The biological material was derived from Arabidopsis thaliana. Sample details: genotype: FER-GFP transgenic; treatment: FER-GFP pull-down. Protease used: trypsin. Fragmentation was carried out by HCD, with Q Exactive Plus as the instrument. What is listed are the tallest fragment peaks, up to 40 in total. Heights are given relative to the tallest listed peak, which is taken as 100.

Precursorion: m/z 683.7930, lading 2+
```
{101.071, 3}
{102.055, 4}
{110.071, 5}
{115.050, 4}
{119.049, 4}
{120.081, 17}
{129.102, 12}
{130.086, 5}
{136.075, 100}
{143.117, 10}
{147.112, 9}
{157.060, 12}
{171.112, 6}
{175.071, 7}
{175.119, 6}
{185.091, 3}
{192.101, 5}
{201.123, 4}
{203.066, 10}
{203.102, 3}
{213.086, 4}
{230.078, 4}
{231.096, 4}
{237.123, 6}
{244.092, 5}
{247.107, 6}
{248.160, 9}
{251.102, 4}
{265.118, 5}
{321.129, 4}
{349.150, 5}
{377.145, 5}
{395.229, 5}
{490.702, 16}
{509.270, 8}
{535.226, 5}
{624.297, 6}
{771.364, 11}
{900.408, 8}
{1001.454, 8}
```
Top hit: SDYTEFDNFTK
Confidence in the match: secure
Modifications: none; Elemental formula: C61H83N13O23; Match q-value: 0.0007; Order not shown by the fragments: S1-D2
Peak assignments: 102.055 (Imm-E); 120.081 (Imm-F); 129.102 (y1-H2O); 130.086 (y1-NH3); 136.075 (Imm-Y); 147.112 (y1); 175.071 (a2); 203.066 (b2); 203.102 (internal-TE-CO); 213.086 (internal-TE-H2O); 230.078 (internal-DN); 231.096 (internal-TE); 237.123 (internal-YT-CO); 247.107 (internal-YT-H2O); 248.160 (y2); 265.118 (internal-YT); 377.145 (internal-FDN); 395.229 (y3); 509.270 (y4); 624.297 (y5); 771.364 (y6); 900.408 (y7); 1001.454 (y8)